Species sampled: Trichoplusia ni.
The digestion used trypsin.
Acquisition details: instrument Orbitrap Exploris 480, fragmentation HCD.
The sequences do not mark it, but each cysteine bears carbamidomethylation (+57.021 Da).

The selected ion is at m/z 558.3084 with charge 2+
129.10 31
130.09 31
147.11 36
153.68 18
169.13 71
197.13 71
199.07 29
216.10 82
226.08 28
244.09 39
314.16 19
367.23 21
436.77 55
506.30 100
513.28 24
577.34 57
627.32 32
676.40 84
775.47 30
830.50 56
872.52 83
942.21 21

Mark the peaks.
m/z 147.11: y1
m/z 506.30: y4
m/z 577.34: y5
m/z 676.40: y6
m/z 775.47: y7
m/z 872.52: y8
m/z 436.77: y8^2
m/z 244.09: b2
m/z 129.10: y1-H2O
m/z 130.09: y1-NH3
m/z 226.08: b2-H2O
m/z 216.10: a2
m/z 169.13: internal-PV-CO
m/z 197.13: internal-PV
m/z 367.23: internal-PVVA

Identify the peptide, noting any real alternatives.
NEPVVAPVYK
Est. probability: 99%

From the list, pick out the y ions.
y1, y4, y5, y6, y7 and y8.

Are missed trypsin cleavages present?
No, none.

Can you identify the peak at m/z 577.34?
m/z 577.34 is due to y5, that is, the last 5 residues (APVYK), charge 1+.